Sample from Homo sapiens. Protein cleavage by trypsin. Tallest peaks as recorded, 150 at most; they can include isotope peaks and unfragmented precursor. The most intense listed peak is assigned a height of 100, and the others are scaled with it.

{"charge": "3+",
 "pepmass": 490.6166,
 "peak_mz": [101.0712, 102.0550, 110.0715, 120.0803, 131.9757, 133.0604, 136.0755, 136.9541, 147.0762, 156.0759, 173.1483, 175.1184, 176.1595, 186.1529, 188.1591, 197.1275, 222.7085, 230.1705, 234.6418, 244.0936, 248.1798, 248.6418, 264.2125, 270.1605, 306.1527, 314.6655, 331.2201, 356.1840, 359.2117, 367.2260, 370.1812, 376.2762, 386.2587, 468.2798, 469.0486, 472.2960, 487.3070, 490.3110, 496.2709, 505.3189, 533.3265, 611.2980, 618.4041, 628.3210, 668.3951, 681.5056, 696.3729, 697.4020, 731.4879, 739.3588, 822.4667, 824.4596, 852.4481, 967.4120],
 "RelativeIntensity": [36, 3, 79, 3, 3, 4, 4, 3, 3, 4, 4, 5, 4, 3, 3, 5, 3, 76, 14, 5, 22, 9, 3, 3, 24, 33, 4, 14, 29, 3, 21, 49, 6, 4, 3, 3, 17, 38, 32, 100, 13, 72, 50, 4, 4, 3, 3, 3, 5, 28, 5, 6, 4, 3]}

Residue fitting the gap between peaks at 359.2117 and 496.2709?
They sit 137.0592 apart, and that matches histidine (H) (residue mass 137.0589).

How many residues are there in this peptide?
It contains 8 residues.

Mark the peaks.
505.32,y2
110.07,Imm-H
230.17,whole tag
611.30,b3
618.40,y3
376.28,y1
101.07,Imm-Q
496.27,b2
359.21,b1
739.36,b4
306.15,b3++
370.18,b4++
487.31,y2-H2O
248.64,b2++
731.49,y4
244.09,int DQ
468.28,a2
331.22,a1
852.45,b5
102.06,Imm-E

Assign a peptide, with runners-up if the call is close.
[+229.1629]-EHDQLIEK[+229.1629], 99%

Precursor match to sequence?
The expected m/z is 490.6170, making the error -0.8 ppm.